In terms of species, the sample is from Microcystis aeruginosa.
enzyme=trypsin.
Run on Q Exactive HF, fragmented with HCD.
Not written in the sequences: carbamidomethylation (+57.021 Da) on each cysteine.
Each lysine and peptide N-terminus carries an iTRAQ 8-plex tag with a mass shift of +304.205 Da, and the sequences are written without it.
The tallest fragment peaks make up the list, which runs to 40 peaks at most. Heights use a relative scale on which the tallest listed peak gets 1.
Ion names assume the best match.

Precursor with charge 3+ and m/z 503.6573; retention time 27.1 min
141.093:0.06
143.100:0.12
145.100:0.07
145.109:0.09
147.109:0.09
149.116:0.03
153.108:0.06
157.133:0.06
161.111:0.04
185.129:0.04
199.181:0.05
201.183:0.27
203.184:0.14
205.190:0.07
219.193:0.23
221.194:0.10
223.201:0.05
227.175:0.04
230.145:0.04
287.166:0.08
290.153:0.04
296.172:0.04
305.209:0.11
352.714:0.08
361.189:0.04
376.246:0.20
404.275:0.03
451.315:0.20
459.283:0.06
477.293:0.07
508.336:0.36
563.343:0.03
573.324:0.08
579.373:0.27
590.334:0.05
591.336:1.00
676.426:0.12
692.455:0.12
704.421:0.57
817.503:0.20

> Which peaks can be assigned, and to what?
mz,ion
451.32,y1 +K
508.34,y2 +G
579.37,y3 +A
692.46,y4 +L
376.25,b1 +A
477.29,b2 +T
591.34,b3 +N
704.42,b4 +I
817.50,b5 +L
459.28,b2-H2O
573.32,b3-H2O
563.34,a3
676.43,a4
157.13,int(LA-CO)
185.13,int(LA)
199.18,int(IL-CO)
227.18,int(IL)
305.21,whole tag

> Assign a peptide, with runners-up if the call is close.
ATNILLAGK
Estimated probability: 99%

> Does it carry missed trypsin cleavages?
None were missed.

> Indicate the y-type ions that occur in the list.
y1, y2, y3 and y4.

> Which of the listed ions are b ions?
b1, b2, b3, b4 and b5.